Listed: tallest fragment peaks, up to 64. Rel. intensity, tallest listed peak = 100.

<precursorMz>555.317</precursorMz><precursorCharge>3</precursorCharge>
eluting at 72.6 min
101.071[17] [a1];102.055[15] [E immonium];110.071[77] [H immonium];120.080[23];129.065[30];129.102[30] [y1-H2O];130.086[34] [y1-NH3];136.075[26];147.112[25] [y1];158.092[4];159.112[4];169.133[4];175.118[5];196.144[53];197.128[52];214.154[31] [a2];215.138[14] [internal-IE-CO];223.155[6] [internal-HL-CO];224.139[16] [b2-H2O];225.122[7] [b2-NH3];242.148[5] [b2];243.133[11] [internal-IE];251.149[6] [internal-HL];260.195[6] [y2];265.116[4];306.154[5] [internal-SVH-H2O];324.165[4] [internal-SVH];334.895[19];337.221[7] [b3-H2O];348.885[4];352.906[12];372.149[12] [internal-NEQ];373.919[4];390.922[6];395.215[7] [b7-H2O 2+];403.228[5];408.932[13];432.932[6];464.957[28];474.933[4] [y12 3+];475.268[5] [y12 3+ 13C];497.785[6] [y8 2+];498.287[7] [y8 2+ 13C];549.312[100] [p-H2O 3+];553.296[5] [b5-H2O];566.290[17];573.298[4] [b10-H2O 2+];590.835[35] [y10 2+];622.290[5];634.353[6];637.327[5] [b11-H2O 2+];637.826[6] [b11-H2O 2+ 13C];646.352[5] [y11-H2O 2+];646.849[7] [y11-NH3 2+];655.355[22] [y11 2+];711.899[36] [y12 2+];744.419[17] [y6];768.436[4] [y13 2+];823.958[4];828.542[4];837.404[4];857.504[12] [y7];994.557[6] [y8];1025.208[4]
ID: QIIESVHLNEQLLK, probability 99%
Modifications: none
Monoisotopic mass: 1662.9305 Da
Intensity explained: 64%
Bond coverage: 9 of 13
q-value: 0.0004
Protein's organism: Brugia malayi
Residues whose order the peaks leave open: S5-V6, N9-L12

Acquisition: Sampled organism(s): Brugia malayi. Recorded for this sample: material: whole worms; time: adult female; treatment: PNGase F deglycosylation in 18O water; extract: total tryptic peptides (no enrichment). Enzymatic digestion was performed using trypsin. Spectra from Q Exactive, fragmentation method HCD.